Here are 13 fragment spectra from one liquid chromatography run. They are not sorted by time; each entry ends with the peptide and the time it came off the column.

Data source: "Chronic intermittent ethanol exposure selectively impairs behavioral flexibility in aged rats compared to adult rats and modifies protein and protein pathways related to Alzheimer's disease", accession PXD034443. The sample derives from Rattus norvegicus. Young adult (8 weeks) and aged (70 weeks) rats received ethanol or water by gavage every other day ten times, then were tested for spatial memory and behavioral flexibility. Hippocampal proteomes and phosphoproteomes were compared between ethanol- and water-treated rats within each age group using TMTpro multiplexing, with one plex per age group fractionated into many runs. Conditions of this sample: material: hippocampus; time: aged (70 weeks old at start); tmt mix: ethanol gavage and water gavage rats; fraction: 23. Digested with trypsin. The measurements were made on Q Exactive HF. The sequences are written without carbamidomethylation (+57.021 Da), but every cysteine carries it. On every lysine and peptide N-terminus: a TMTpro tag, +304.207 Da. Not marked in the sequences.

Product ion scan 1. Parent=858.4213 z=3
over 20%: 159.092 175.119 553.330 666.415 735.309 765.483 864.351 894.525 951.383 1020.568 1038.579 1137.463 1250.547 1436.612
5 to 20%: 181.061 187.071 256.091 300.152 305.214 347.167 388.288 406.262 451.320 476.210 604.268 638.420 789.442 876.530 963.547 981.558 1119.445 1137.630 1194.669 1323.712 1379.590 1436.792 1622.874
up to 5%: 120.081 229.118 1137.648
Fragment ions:
mz,ion
175.119,y1
347.167,y3
476.210,y4
604.268,y5
735.309,y6
864.351,y7
951.383,y8
1137.463,y9
1250.547,y10
1379.590,y11
1436.612,y12
406.262,b1
553.330,b2
666.415,b3
765.483,b4
894.525,b5
981.558,b6
1038.579,b7
1137.648,b8
1194.669,b9
1323.712,b10
1436.792,b11
1622.874,b12
1119.445,y9-H2O
963.547,b6-H2O
1020.568,b7-H2O
638.420,a3
187.071,int. GE
229.118,int. VE
120.081,immonium F
159.092,immonium W
305.214,whole tag
Best candidate: TFLVESGVGELWSEMQEGDR
Reliability: confident, 99%
tR = 99.5 min

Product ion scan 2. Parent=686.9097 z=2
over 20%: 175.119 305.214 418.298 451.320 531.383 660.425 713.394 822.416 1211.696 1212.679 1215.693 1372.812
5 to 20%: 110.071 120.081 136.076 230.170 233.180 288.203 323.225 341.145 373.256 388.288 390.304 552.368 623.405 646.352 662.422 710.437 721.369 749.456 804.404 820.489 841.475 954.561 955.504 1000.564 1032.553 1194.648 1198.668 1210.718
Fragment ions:
mz,ion
175.119,y1
373.256,y3
713.394,y6
418.298,b1
531.383,b2
660.425,b3
1000.564,b6
390.304,a1
1372.812,prec
341.145,int. PQD
305.214,whole tag
Best candidate: ILEPQDVVR
Reliability: confident, 99%
Probably co-isolated: LLMSATK, charge 2, m/z 686.43; its peaks: y1 451.320, y2 552.368, y3 623.405, b3 662.422, y4 710.437, b4 749.456, b5 820.489, y5 841.475, y6 954.561
tR = 63.3 min

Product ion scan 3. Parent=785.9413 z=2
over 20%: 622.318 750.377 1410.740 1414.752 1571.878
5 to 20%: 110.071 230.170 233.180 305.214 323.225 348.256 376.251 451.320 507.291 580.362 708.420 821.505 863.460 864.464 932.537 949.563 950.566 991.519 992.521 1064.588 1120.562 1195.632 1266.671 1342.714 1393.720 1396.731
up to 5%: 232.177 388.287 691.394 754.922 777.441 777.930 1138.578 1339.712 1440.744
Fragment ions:
mz,ion
451.320,y1
580.362,y2
708.420,y3
821.505,y4
949.563,y5
1064.588,y6
1195.632,y7
376.251,b1
507.291,b2
622.318,b3
750.377,b4
863.460,b5
991.519,b6
1120.562,b7
691.394,y3-NH3
932.537,y5-NH3
348.256,a1
305.214,whole tag
864.464,b5 iso1
950.566,y5 iso1
Best candidate: AMDQLQEK
Reliability: confident, 99%
tR = 47.7 min

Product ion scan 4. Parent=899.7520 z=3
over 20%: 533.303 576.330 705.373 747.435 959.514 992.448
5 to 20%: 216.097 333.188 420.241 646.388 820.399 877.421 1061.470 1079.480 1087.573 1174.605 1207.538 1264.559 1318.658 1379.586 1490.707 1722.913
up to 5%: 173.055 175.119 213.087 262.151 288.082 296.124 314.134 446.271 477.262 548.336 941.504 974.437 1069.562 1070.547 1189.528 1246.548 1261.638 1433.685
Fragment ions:
mz,ion
175.119,y1
262.151,y2
333.188,y3
446.271,y4
533.303,y5
646.388,y6
747.435,y7
959.514,y9
1087.573,y10
1174.605,y11
1261.638,y12
1318.658,y13
1433.685,y14
1490.707,y15
1061.470,y21++
420.241,b1
477.262,b2
576.330,b3
705.373,b4
820.399,b5
877.421,b6
992.448,b7
1079.480,b8
1207.538,b9
1264.559,b10
1379.586,b11
941.504,y9-H2O
1069.562,y10-H2O
1070.547,y10-NH3
974.437,b7-H2O
1189.528,b9-H2O
1246.548,b10-H2O
548.336,a3
173.055,int. DG
213.087,int. PD
216.097,int. SQ
288.082,int. DGD
296.124,int. PDT-H2O
314.134,int. PDT
Best candidate: DGVEDGDSQGDGSSQPDTISIASR
Reliability: confident, 99%
tR = 51.0 min

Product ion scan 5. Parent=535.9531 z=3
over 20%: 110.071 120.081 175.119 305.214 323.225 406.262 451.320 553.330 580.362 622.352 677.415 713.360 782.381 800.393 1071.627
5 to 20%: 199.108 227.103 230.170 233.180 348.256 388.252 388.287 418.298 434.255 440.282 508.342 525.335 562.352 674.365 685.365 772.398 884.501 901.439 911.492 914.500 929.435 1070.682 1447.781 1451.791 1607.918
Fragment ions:
mz,ion
451.320,y1
580.362,y2
677.415,y3
406.262,b1
553.330,b2
713.360,b3
800.393,b4
929.435,b5
562.352,y2-H2O
782.381,b4-H2O
525.335,a2
685.365,a3
772.398,a4
901.439,a5
199.108,int. EP-CO
227.103,int. EP
120.081,immonium F
305.214,whole tag
Best candidate: TFCSEPEK
Reliability: confident, 99%
tR = 42.9 min

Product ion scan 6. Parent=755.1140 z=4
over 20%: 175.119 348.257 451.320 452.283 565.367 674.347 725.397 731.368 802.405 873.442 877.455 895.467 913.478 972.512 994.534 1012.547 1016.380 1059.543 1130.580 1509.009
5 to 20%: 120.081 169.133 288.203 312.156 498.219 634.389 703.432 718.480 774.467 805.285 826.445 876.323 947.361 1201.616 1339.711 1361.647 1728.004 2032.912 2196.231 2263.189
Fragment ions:
mz,ion
175.119,y1
288.203,y2
674.347,y6
731.368,y7
802.405,y8
873.442,y9
972.512,y10
1059.543,y11
1130.580,y12
1201.616,y13
1361.647,y14
452.283,b1
565.367,b2
725.397,b3
826.445,b4
913.478,b5
1012.547,b6
895.467,b5-H2O
994.534,b6-H2O
312.156,int. PVD
498.219,int. PVDAD
120.081,immonium F
Best candidate: FICTSVPVDADM[Oxidation]CAASVAAGGAEELR
Reliability: confident, 99%
tR = 83.0 min

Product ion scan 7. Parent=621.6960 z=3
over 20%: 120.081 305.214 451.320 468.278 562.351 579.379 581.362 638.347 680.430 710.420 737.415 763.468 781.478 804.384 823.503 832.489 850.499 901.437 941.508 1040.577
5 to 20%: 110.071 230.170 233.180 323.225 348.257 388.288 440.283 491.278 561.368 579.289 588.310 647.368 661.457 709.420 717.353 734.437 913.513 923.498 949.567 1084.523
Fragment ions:
mz,ion
451.320,y1
579.379,y2
710.420,y3
823.503,y4
468.278,b1
581.362,b2
680.430,b3
781.478,b4
941.508,b5
1040.577,b6
561.368,y2-H2O
562.351,y2-NH3
763.468,b4-H2O
923.498,b5-H2O
440.283,a1
913.513,a5
305.214,whole tag
Best candidate: YIVTCVIMQK
Reliability: confident, 99%
tR = 81.3 min

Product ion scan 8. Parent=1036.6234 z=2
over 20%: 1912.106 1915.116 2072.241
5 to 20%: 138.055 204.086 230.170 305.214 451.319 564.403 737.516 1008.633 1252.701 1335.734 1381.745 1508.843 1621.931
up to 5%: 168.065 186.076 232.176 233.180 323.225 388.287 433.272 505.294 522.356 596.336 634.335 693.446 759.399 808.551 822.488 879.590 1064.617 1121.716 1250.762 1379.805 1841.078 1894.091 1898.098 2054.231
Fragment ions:
mz,ion
451.319,y1
564.403,y2
693.446,y3
822.488,y4
1064.617,y6
1335.734,y9
737.516,b1
808.551,b2
879.590,b3
1008.633,b4
1121.716,b5
1250.762,b6
1379.805,b7
1508.843,b8
1621.931,b9
2072.241,prec
305.214,whole tag
Best candidate: KAAELEEELK
Reliability: confident, 99%
tR = 58.4 min

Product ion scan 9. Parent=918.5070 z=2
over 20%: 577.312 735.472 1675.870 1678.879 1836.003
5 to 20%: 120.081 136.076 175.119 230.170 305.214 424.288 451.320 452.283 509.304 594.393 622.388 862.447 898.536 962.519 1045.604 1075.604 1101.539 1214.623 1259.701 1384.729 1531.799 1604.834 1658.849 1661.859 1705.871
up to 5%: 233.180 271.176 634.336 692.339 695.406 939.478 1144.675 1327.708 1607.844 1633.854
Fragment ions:
mz,ion
175.119,y1
577.312,y5
692.339,y6
1101.539,y9
1214.623,y10
1327.708,y11
1384.729,y12
452.283,b1
509.304,b2
622.388,b3
735.472,b4
898.536,b5
1045.604,b6
1144.675,b7
1259.701,b8
271.176,y2-NH3
424.288,a1
594.393,a3
1836.003,prec
120.081,immonium F
136.076,immonium Y
305.214,whole tag
Best candidate: FGLIYFVDGTMIR
Reliability: confident, 99%
tR = 101.4 min

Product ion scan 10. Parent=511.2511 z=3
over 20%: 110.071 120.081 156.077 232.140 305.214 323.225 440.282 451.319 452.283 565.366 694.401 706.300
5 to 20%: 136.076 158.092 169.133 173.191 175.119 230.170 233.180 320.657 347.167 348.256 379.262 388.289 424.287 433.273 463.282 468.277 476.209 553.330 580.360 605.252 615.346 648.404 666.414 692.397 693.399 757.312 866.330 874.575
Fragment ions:
mz,ion
175.119,y1
232.140,y2
347.167,y3
476.209,y4
605.252,y5
706.300,y6
866.330,y7
452.283,b1
565.366,b2
666.414,b3
158.092,y1-NH3
648.404,b3-H2O
424.287,a1
120.081,immonium F
305.214,whole tag
Best candidate: FLTCTEEDGR
Reliability: confident, 99%
tR = 50.9 min

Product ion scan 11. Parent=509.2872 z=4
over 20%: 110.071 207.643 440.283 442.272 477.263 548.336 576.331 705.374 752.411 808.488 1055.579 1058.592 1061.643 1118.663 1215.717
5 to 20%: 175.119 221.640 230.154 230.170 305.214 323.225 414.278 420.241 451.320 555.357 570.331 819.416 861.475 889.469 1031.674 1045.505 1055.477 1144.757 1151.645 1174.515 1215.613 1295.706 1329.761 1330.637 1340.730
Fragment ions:
mz,ion
451.320,y1
808.488,y4
1061.643,y6
1118.663,y7
1215.717,y8
1329.761,y9
420.241,b1
477.263,b2
576.331,b3
705.374,b4
819.416,b5
548.336,a3
305.214,whole tag
Best candidate: DGVENPGPRPPYK
Reliability: confident, 99%
tR = 39.6 min

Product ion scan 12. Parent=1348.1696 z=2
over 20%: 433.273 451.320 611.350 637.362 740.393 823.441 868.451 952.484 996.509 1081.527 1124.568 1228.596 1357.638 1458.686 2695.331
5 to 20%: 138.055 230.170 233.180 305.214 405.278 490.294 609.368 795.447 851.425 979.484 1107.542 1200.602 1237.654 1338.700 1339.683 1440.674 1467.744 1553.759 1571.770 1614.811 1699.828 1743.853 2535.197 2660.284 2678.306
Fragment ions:
mz,ion
451.320,y1
611.350,y2
740.393,y3
868.451,y4
996.509,y5
1124.568,y6
1237.654,y7
1338.700,y8
1467.744,y9
1614.811,y10
1743.853,y11
433.273,b1
490.294,b2
637.362,b3
823.441,b4
952.484,b5
1081.527,b6
1228.596,b7
1357.638,b8
1458.686,b9
1571.770,b10
1699.828,b11
851.425,y4-NH3
979.484,y5-NH3
1107.542,y6-NH3
1440.674,b9-H2O
1553.759,b10-H2O
405.278,a1
609.368,a3
795.447,a4
1200.602,a7
2695.331,prec
305.214,whole tag
Best candidate: QGFWEEFETLQQQECK
Reliability: confident, 99%
tR = 90.1 min

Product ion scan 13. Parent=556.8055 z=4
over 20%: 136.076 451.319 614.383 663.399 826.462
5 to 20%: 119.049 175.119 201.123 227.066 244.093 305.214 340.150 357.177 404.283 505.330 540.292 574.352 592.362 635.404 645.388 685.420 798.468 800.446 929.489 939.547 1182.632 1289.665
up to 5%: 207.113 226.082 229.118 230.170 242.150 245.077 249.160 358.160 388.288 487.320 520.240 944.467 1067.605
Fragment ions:
mz,ion
451.319,y1
614.383,y2
685.420,y3
800.446,y4
929.489,y5
404.283,b1
505.330,b2
592.362,b3
663.399,b4
826.462,b5
939.547,b6
1067.605,b7
1182.632,b8
487.320,b2-H2O
574.352,b3-H2O
645.388,b4-H2O
635.404,a4
798.468,a5
201.123,int. DI-CO
227.066,int. ED-H2O
229.118,int. DI
242.150,int. LQ
244.093,int. QD
245.077,int. ED
340.150,int. DIE-H2O
357.177,int. LQD
358.160,int. DIE
520.240,int. YLQD
136.076,immonium Y
305.214,whole tag
Best candidate: VTSAYLQDIEDAYK
Reliability: confident, 99%
tR = 85.5 min